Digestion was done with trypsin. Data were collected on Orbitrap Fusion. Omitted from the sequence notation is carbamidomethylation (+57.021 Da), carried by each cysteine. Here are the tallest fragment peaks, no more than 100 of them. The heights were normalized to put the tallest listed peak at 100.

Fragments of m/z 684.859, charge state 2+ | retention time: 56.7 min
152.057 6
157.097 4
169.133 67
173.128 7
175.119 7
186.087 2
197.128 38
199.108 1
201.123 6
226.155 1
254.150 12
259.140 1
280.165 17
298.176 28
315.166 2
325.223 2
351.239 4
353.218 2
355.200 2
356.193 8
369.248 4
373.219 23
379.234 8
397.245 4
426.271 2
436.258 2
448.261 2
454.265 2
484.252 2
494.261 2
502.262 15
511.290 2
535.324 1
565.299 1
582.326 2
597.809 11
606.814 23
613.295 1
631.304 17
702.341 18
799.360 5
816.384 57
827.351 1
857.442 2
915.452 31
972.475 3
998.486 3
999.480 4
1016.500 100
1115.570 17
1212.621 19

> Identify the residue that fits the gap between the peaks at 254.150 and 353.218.
The spacing comes out at 99.068. That corresponds to valine (V), residue mass 99.068.

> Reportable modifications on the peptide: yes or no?
No, none to report.

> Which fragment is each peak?
* 157.097 = b(2)
* 169.133 = int. VP-CO
* 173.128 = int. VT-CO
* 175.119 = y(1)
* 186.087 = int. NA
* 197.128 = int. VP
* 199.108 = int. PT
* 201.123 = int. VT
* 226.155 = a(3)
* 254.150 = b(3)
* 259.140 = y(2)-NH3
* 280.165 = int. PVT-H2O
* 298.176 = int. PVT
* 315.166 = int. TVN
* 325.223 = a(4)
* 353.218 = b(4)
* 356.193 = y(3)-NH3
* 373.219 = y(3)
* 397.245 = int. VPVT
* 426.271 = a(5)
* 436.258 = b(5)-H2O
* 454.265 = b(5)
* 484.252 = y(4)-H2O
* 502.262 = y(4)
* 511.290 = int. PVTVN
* 535.324 = b(6)-H2O
* 582.326 = int. PVTVNA
* 597.809 = y(11)-H2O 2+
* 606.814 = y(11) 2+
* 613.295 = y(5)-H2O
* 631.304 = y(5)
* 702.341 = y(6)
* 799.360 = y(7)-NH3
* 816.384 = y(7)
* 915.452 = y(8)
* 998.486 = y(9)-H2O
* 999.480 = y(9)-NH3
* 1016.500 = y(9)
* 1115.570 = y(10)
* 1212.621 = y(11)

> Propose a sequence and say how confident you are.
GVPVTVNAEEPTR, probability 0.99

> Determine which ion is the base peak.
The peak at m/z 1016.500 comes from y(9), that is, the last 9 residues (TVNAEEPTR), charge 1+.